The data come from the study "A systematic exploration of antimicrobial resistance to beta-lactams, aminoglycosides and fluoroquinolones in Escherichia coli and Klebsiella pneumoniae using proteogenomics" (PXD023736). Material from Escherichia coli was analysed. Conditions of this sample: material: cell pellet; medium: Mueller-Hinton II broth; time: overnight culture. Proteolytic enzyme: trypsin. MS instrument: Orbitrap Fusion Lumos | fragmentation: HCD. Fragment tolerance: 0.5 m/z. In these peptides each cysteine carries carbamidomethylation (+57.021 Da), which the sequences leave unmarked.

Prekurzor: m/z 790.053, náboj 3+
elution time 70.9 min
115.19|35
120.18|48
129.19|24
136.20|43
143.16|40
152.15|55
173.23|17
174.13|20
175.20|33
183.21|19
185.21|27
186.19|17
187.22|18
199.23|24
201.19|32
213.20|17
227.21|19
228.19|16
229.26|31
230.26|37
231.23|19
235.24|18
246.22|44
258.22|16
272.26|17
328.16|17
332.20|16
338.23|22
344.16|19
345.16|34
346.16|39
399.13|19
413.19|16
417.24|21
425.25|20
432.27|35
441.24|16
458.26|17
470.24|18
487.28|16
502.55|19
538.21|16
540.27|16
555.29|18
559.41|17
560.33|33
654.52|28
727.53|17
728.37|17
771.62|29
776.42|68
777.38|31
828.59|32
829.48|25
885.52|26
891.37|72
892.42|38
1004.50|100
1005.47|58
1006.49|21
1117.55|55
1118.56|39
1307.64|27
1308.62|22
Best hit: AANDDLLNSFW[Trp->Kynurenin]LLDSEKGEAR [90%]
Mods: oxidation to kynurenine on W11
Elemental formula: C102H158N28O37
Monoisotopic mass: 2367.1343 Da
Cleavages seen: 15 of 20
Species: Escherichia coli
Order not shown by the fragments: S9-F10, G18-E19
Peak annotations:
175.20: y1
246.22: y2
432.27: y4
560.33: y5
345.16: y6++
776.42: y7
891.37: y8
1004.50: y9
1117.55: y10
559.41: y10++
1307.64: y11
654.52: y11++
771.62: y13++
828.59: y14++
143.16: b2
129.19: b3++
487.28: b5
470.24: b5-NH3
115.19: a2
229.26: a3
344.16: a4
120.18: imm. F
777.38: y7 iso1
892.42: y8 iso1
1005.47: y9 iso1
1118.56: y10 iso1
1308.62: y11 iso1